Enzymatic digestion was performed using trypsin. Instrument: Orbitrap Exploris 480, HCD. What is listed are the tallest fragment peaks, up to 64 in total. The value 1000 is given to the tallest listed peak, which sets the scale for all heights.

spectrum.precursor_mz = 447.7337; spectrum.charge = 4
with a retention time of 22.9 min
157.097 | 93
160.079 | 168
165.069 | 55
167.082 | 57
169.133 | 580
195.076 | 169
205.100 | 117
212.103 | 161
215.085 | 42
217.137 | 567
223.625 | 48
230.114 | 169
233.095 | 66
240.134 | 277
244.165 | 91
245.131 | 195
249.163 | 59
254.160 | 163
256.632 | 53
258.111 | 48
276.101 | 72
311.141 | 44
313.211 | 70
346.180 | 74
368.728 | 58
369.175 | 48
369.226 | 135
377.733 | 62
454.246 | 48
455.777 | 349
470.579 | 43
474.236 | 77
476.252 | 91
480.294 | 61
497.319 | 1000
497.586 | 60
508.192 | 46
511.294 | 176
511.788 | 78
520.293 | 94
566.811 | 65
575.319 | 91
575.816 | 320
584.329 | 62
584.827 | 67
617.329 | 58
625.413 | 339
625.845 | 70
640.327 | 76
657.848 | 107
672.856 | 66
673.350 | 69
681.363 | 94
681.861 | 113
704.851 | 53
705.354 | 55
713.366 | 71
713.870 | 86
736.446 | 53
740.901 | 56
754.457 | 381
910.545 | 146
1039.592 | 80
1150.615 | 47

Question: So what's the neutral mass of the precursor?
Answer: M = (m/z − 1.00728) × 4 = 1786.906 Da.

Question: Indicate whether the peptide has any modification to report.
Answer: Affirmative: oxidation on M5.

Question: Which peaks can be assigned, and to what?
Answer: y2 +PK (244.165), y4 +PR (497.319), y4++ (249.163), y5 +K (625.413), y5++ (313.211), y6 +E (754.457), y6++ (377.733), y8 +GV (910.545), y8++ (455.777), y9 +E (1039.592), y9++ (520.293), y10++ +Q (584.329), y11++ +M(+15.99) (657.848), b2 +IM (245.131), b3 +T (346.180), b4 +Q (474.236), y4-NH3 (480.294), y6-H2O (736.446), y6-H2O++ (368.728), y9-H2O++ (511.294), y9-NH3++ (511.788), y10-NH3 (1150.615), y10-H2O++ (575.319), y10-NH3++ (575.816), y11-CH4SO++ (625.845), y12-NH3++ (713.366), a2 (217.137), internal GV (157.097), internal MT-CO (205.100), internal TQ-H2O (212.103), internal MT-H2O (215.085), internal TQ (230.114), internal MT (233.095), internal PR (254.160), internal QM(+15.99) (276.101), internal MTQM(+15.99) (508.192), y10++ iso1 (584.827), y12-NH3++ iso1 (713.870)

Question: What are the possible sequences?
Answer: IMTQM(+15.99)QEGVEKPRPK
Assignment confidence: firm

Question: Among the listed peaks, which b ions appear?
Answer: b2, b3 and b4.

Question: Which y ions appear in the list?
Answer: y2, y4, y5, y6, y8, y9, y10 and y11.

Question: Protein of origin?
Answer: Transcription termination/antitermination protein NusG (nusG, Q1LI15), residues 123 to 137.